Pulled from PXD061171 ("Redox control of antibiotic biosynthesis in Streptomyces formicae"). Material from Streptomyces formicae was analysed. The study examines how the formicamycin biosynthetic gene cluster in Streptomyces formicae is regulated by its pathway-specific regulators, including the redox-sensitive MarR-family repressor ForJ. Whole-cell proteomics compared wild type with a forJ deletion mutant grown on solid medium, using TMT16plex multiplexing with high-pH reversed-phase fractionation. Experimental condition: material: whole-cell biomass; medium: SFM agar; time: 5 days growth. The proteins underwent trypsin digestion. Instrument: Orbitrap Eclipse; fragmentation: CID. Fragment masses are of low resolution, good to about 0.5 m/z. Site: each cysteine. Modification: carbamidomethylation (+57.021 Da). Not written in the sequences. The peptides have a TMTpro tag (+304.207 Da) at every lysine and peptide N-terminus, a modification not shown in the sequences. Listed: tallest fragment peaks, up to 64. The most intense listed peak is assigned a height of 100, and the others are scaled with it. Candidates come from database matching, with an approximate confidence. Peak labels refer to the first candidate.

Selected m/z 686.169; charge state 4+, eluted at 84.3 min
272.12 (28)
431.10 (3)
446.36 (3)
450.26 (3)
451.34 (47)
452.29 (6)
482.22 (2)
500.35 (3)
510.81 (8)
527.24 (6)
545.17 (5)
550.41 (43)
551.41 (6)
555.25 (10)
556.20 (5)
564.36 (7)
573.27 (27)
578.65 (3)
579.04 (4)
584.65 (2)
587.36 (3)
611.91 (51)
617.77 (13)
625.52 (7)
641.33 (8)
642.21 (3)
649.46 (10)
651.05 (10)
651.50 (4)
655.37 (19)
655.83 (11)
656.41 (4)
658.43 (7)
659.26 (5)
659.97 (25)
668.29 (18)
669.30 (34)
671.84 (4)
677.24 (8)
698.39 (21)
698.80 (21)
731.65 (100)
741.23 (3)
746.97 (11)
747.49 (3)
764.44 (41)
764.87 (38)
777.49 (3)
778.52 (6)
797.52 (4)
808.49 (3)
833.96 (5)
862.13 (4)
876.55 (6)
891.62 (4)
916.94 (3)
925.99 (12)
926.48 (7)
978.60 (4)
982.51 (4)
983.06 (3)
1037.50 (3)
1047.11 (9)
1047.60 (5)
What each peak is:
451.34 → y1+ +K
550.41 → y2+ +V
649.46 → y3+ +V
778.52 → y4+ +E
891.62 → y5+ +I
625.52 → y9++
731.65 → y11++ +IV
555.25 → b4++
746.97 → b8++
797.52 → b9++ +T
876.55 → b11++ +GT
925.99 → b12++ +V
1047.11 → b14++ +IE
452.29 → y1+ 13C
551.41 → y2+ 13C
Interpretation: IKEEDGIVTGTVIEVVK
Assignment confidence: 0.99
Alternatives: none in contention
PTMs: only the fixed ones
Molecular formula: C105[13C]21H216N22[15N]6O37
Calculated mass: 2740.6408 Da
Bonds covered: 10 of 16
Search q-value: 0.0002
Measured neutral mass: 2740.647 Da
Order not shown by the fragments: I1-E4, D5-G6, I7-V8, G10-T11